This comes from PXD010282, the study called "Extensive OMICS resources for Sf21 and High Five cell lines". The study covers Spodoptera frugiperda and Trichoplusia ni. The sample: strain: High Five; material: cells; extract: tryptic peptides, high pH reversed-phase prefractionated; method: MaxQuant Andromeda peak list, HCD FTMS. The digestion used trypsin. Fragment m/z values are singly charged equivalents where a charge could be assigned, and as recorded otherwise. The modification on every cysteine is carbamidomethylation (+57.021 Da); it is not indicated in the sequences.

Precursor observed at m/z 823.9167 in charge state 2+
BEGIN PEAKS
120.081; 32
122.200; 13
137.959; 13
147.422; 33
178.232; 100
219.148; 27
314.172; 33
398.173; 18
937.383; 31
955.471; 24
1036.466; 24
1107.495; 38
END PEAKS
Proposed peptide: VVDLLAVN[Deamidated]CDIVCR (prob. 0.85)
Theoretical neutral mass: 1645.8168 Da
Precursor mass error: +1.3 ppm
Bonds covered: 4 of 13
Protein match: Adenylosuccinate synthetase (LOC118275336, A0A2H1W6Y8)
Residues the ladder does not order: V1-D3, N8-R14
Interpreted peaks:
  937.38 y7
  1036.47 y8
  1107.50 y9
  314.17 b3